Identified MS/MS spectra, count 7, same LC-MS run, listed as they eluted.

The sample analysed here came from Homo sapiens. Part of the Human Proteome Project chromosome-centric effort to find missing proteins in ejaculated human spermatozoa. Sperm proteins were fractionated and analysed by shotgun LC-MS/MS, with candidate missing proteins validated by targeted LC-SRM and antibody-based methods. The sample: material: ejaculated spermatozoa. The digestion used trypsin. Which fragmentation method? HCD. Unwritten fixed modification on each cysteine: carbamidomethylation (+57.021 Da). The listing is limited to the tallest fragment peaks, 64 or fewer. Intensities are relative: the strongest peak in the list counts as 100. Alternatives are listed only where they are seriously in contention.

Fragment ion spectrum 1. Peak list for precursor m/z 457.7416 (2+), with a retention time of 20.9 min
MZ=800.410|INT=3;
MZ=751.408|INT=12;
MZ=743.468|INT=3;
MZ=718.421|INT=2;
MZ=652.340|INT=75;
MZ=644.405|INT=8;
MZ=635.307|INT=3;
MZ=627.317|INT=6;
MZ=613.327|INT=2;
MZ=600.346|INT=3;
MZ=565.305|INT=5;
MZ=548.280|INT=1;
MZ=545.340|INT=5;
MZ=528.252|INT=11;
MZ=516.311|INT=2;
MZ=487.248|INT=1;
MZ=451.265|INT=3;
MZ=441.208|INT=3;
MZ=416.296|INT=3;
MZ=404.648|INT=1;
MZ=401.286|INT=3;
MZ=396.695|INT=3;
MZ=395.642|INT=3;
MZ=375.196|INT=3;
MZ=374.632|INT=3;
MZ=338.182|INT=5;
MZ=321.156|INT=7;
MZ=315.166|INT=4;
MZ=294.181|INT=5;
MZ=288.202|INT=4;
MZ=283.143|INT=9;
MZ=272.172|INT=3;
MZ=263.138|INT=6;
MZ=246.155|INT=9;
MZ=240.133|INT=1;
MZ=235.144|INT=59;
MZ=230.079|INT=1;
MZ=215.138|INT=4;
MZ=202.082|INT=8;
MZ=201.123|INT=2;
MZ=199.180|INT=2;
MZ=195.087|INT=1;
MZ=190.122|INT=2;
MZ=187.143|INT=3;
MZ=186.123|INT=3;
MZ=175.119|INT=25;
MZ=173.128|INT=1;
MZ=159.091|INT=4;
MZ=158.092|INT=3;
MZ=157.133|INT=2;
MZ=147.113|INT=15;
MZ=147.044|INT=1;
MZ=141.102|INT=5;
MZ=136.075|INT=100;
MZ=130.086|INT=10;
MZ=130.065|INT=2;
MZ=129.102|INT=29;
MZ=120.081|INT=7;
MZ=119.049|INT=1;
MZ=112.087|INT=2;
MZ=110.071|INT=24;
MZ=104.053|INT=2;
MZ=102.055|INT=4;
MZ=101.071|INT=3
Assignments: 136.075 is Imm-Y | 652.340 is y5 | 235.144 is a2 | 175.119 is y1 | 751.408 is y6 | 202.082 is int(SN) | 321.156 is y2-NH3 | 263.138 is b2 | 338.182 is y2 | 565.305 is y4 | 315.166 is int(SNI) | 158.092 is y1-NH3 | 635.307 is y5-NH3 | 451.265 is y3 | 112.087 is Imm-R-NH3 | 548.280 is y4-NH3
Proposed sequence: YVSNIYR
Confidence: 0.99
Competing matches: n/a
Precursor neutral mass: 913.469 Da | Stretches of unproven order: none

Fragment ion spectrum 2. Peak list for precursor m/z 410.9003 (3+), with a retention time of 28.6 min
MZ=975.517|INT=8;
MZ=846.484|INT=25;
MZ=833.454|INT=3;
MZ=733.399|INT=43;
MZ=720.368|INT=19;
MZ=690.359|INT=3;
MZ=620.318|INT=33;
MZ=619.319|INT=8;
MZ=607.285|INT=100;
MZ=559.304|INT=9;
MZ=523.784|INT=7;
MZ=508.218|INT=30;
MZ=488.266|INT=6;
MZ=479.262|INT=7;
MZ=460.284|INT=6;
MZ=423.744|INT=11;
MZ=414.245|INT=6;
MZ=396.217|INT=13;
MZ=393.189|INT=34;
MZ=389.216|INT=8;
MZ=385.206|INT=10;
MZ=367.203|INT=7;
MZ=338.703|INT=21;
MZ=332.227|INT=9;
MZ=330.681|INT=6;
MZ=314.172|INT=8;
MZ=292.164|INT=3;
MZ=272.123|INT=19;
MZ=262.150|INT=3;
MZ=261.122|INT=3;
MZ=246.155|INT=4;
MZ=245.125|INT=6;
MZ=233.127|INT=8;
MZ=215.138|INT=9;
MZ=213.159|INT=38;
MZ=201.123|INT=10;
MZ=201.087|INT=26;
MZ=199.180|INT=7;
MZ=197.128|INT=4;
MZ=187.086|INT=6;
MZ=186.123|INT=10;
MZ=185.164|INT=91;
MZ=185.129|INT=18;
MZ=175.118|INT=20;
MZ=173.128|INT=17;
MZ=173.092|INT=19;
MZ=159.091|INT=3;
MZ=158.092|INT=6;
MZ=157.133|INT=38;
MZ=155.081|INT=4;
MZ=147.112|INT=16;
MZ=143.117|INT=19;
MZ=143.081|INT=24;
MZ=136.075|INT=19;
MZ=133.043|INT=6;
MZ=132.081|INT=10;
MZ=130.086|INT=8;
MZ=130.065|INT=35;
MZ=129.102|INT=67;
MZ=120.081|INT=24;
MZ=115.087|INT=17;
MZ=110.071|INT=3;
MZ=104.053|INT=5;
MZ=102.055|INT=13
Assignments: 129.102 is y1-H2O | 733.399 is y6 | 157.133 is a2 | 620.318 is y5 | 846.484 is y7 | 272.123 is int(AAE) | 185.129 is b2 | 147.112 is y1 | 102.055 is Imm-E | 423.744 is y7 2+ | 385.206 is b4 | 332.227 is y3 | 559.304 is y10 2+ | 975.517 is y8 | 130.086 is y1-NH3 | 314.172 is int(AEI) | 523.784 is y9 2+ | 479.262 is y8-H2O 2+ | 367.203 is y6 2+ | 488.266 is y8 2+ | 133.043 is Imm-C(cam) | 460.284 is y4
Proposed sequence: LAAEILCQGKK
Confidence: 0.99
Competing matches: n/a
Precursor neutral mass: 1229.679 Da | Stretches of unproven order: G9-K10

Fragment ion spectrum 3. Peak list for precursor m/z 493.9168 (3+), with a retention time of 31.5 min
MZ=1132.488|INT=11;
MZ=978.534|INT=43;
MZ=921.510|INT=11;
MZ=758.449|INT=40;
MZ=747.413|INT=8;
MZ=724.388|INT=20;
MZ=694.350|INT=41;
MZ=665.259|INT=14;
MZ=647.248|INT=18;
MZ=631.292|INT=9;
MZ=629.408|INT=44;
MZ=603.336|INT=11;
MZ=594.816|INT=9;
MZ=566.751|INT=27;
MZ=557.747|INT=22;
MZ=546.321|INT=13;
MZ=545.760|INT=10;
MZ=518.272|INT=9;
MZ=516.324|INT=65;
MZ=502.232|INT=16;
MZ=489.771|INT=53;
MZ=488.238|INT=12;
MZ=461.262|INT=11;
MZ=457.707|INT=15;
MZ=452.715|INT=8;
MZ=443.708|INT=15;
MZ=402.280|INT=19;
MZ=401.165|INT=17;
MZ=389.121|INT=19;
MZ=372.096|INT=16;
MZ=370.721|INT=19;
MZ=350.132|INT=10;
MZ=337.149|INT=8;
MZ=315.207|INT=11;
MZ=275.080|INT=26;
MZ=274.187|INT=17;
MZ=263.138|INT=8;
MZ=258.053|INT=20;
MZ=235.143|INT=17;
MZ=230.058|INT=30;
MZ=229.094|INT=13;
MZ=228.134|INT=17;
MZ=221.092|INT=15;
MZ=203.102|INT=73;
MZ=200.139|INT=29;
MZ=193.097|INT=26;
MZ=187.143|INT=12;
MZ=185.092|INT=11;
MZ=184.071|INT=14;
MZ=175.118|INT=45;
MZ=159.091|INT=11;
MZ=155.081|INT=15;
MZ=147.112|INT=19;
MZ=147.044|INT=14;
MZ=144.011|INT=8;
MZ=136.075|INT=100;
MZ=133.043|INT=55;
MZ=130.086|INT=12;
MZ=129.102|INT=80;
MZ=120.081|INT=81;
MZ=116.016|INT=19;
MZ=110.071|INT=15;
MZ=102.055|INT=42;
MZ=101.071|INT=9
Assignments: 136.075 is Imm-Y | 516.324 is y4 | 133.043 is a1 | 489.771 is y8 2+ | 175.118 is y1 | 629.408 is y5 | 978.534 is y8 | 102.055 is Imm-E | 758.449 is y6 | 200.139 is int(NL-CO) | 275.080 is b2 | 193.097 is int(GY-CO) | 258.053 is b2-NH3 | 402.280 is y3 | 370.721 is y6-H2O 2+ | 389.121 is b3 | 228.134 is int(NL) | 274.187 is y2 | 372.096 is b3-NH3 | 221.092 is int(GY) | 229.094 is int(NN) | 488.238 is precursor-NH3 3+ | 921.510 is y7 | 603.336 is y10 2+ | 315.207 is y5 2+ | 461.262 is y7 2+ | 350.132 is int(GYE) | 594.816 is y10-NH3 2+
Proposed sequence: CNNLGYEINKVR
Confidence: 0.99
Competing matches: n/a
Precursor neutral mass: 1478.729 Da | Stretches of unproven order: C1-N2

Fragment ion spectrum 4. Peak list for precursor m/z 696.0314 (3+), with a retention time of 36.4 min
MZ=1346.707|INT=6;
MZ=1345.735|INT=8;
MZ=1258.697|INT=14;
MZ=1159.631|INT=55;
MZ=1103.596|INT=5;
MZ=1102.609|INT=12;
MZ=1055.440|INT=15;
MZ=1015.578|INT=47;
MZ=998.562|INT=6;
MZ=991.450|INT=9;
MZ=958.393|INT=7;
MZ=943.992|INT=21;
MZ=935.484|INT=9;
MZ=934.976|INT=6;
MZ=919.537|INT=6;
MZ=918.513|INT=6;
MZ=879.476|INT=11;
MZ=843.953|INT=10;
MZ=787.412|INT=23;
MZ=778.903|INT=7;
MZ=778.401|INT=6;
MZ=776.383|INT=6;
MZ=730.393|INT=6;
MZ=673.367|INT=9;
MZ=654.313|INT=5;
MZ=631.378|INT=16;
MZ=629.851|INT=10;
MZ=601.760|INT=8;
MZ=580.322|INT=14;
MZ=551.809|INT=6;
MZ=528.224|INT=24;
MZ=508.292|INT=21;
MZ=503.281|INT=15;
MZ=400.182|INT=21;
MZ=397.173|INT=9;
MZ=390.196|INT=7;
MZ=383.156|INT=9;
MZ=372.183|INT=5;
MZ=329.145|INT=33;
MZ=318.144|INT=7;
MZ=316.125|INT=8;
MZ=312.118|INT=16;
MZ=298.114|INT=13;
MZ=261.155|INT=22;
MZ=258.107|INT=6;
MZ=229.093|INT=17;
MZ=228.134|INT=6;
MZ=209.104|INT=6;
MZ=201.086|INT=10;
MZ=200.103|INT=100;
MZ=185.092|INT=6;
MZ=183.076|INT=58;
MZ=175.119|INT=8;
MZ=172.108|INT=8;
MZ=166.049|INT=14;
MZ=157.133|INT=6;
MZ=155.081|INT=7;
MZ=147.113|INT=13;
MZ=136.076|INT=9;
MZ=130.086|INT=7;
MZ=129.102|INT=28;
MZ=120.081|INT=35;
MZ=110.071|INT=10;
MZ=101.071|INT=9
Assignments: 200.103 is b2 | 183.076 is b2-NH3 | 1159.631 is y11 | 1015.578 is y9 | 329.145 is b3 | 129.102 is y1-H2O | 787.412 is y15 2+ | 261.155 is y2 | 943.992 is y18 2+ | 508.292 is y9 2+ | 400.182 is b4 | 229.093 is int(NN) | 631.378 is y5 | 312.118 is b3-NH3 | 503.281 is y4 | 580.322 is y11 2+ | 1258.697 is y12 | 298.114 is int(NNS-H2O) | 147.113 is y1 | 1102.609 is y10 | 879.476 is y17 2+ | 843.953 is y16 2+ | 201.086 is int(EA) | 629.851 is y12 2+ | 101.071 is Imm-Q | 673.367 is y13 2+ | 383.156 is b4-NH3 | 935.484 is y18-NH3 2+ | 1345.735 is y13 | 316.125 is int(NNS) | 172.108 is a2 | 390.196 is y3 | 130.086 is y1-NH3 | 778.903 is y15-NH3 2+ | 228.134 is int(IN) | 185.092 is int(SP) | 730.393 is y14 2+ | 551.809 is y10 2+ | 258.107 is int(QE) | 778.401 is y15-H2O 2+ | 372.183 is y3-H2O
Proposed sequence: AQEAINNSVGSPSSIKLENK
Confidence: 0.99
Competing matches: n/a
Precursor neutral mass: 2085.072 Da | Stretches of unproven order: A1-Q2, P12-I15

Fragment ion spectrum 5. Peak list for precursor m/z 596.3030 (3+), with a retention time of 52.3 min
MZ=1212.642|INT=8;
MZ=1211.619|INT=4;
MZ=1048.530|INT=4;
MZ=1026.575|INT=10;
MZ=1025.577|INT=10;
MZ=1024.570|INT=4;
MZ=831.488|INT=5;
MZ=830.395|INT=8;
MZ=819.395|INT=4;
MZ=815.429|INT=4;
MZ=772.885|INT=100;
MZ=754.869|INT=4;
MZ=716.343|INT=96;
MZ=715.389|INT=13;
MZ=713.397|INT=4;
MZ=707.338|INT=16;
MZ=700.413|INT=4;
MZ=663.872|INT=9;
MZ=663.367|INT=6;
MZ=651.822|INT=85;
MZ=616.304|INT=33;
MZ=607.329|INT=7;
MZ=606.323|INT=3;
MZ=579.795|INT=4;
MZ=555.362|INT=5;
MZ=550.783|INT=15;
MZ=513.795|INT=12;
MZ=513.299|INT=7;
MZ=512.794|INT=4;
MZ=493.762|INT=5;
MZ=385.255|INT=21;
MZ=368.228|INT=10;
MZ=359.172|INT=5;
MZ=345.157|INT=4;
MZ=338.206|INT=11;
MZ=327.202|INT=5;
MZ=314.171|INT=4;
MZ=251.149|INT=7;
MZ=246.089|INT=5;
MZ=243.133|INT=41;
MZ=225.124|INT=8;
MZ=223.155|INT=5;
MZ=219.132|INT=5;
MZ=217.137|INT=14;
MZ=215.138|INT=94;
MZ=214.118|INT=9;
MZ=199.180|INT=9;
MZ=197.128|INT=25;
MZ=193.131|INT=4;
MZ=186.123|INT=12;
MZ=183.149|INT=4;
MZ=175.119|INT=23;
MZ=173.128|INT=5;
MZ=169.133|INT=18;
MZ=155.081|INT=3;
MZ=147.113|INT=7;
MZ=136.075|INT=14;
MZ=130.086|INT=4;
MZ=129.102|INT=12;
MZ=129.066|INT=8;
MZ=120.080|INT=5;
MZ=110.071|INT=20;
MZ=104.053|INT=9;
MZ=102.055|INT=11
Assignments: 772.885 is y13 2+ | 716.343 is y12 2+ | 215.138 is a2 | 651.822 is y11 2+ | 243.133 is b2 | 616.304 is y10 2+ | 175.119 is y1 | 385.255 is y3 | 707.338 is y12-H2O 2+ | 550.783 is y9 2+ | 715.389 is y6 | 102.055 is a1 | 338.206 is b3-H2O | 368.228 is y3-NH3 | 104.053 is Imm-M | 225.124 is b2-H2O | 555.362 is y5 | 493.762 is y8 2+ | 246.089 is int(MN) | 314.171 is int(LEA) | 193.131 is y3 2+
Proposed sequence: EILEAMNRDCGIPLR
Confidence: 0.99
Competing matches: n/a
Precursor neutral mass: 1785.887 Da | Stretches of unproven order: E1-I2, R8-D9, G11-I12, P13-L14

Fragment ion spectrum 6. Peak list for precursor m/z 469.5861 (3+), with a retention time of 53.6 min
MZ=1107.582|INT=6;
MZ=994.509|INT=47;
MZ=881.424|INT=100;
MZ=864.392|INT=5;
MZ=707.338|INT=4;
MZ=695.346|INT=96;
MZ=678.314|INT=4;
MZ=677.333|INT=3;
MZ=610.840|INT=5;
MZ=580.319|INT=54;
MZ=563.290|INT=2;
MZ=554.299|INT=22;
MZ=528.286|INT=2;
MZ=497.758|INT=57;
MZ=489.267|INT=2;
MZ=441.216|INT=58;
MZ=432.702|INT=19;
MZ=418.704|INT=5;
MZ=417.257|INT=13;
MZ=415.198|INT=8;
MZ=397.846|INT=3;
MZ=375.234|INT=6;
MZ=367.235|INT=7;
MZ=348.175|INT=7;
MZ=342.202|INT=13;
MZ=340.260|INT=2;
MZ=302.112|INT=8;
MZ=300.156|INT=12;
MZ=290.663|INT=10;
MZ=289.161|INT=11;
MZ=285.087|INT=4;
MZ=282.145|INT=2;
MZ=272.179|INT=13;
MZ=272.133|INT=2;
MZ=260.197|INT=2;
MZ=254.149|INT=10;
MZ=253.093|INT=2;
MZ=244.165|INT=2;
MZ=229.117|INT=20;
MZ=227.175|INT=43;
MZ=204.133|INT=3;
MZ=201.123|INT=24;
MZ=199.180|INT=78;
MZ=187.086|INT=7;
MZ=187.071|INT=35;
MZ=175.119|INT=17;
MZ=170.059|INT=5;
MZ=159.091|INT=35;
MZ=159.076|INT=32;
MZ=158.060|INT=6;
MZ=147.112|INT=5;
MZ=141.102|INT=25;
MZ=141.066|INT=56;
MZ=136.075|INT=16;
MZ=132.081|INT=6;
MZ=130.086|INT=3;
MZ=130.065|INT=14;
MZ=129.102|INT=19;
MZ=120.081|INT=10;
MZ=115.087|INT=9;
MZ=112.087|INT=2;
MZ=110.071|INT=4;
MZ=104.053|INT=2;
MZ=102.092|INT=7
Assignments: 881.424 is y6 | 695.346 is y5 | 199.180 is int(II-CO) | 441.216 is y6 2+ | 497.758 is y7 2+ | 580.319 is y4 | 994.509 is y7 | 227.175 is int(II) | 159.091 is Imm-W | 187.071 is b2 | 159.076 is a2 | 201.123 is int(DI-CO) | 554.299 is y8 2+ | 229.117 is int(DI) | 432.702 is y6-NH3 2+ | 175.119 is y1 | 136.075 is Imm-Y | 417.257 is y3 | 342.202 is int(DII) | 300.156 is b3 | 289.161 is y2 | 290.663 is y4 2+ | 415.198 is int(LWD) | 302.112 is int(WD) | 348.175 is y5 2+ | 1107.582 is y8 | 610.840 is y9 2+ | 864.392 is y6-NH3 | 678.314 is y5-NH3 | 677.333 is y5-H2O | 272.133 is y2-NH3 | 112.087 is Imm-R-NH3 | 340.260 is int(IIL) | 563.290 is y4-NH3 | 282.145 is b3-H2O
Proposed sequence: ADIILWDYKNR
Confidence: 0.99
Competing matches: n/a
Precursor neutral mass: 1405.736 Da | Stretches of unproven order: A1-D2

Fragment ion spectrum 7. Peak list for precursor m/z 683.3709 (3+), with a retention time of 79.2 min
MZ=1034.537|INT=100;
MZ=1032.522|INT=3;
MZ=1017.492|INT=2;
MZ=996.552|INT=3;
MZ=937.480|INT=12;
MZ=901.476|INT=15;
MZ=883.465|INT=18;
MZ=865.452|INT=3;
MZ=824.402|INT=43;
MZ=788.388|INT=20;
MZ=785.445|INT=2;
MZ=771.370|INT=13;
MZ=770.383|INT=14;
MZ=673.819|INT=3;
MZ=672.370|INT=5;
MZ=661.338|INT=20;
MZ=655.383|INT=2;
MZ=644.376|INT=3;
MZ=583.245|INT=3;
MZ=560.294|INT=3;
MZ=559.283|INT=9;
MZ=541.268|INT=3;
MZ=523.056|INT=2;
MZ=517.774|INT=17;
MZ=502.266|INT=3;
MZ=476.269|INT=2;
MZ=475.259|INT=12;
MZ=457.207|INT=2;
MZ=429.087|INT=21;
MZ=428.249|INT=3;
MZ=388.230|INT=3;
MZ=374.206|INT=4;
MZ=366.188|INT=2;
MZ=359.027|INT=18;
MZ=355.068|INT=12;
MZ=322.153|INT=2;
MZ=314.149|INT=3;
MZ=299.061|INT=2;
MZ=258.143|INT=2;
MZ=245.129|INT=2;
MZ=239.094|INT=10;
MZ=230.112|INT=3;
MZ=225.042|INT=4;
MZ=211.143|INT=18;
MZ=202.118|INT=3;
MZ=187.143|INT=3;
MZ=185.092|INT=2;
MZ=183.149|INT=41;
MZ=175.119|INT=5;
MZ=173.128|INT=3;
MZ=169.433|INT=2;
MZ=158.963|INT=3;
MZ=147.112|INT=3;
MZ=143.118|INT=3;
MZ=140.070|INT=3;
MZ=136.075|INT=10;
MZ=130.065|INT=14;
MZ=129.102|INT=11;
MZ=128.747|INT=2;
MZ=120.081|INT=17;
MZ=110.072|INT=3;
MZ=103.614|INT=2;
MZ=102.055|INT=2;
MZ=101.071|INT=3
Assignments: 1034.537 is y8 | 824.402 is y6 | 183.149 is int(IP-CO) | 788.388 is b8 | 661.338 is y5 | 211.143 is int(IP) | 883.465 is b9-H2O | 517.774 is y8 2+ | 120.081 is Imm-F | 901.476 is b9 | 770.383 is b8-H2O | 771.370 is b8-NH3 | 475.259 is y4 | 937.480 is y7 | 136.075 is Imm-Y | 559.283 is int(PFSGLG) | 175.119 is y1 | 374.206 is int(PIY) | 996.552 is b10-H2O | 101.071 is a1 | 230.112 is b2 | 202.118 is a2 | 502.266 is int(PFSGL) | 388.230 is y3 | 245.129 is int(PF) | 258.143 is int(SGL) | 457.207 is b4-NH3
Proposed sequence: QTPFSGLGLIPIYWSNVR
Confidence: 0.99
Competing matches: n/a
Precursor neutral mass: 2047.091 Da | Stretches of unproven order: Q1-T2, P3-G8, N16-V17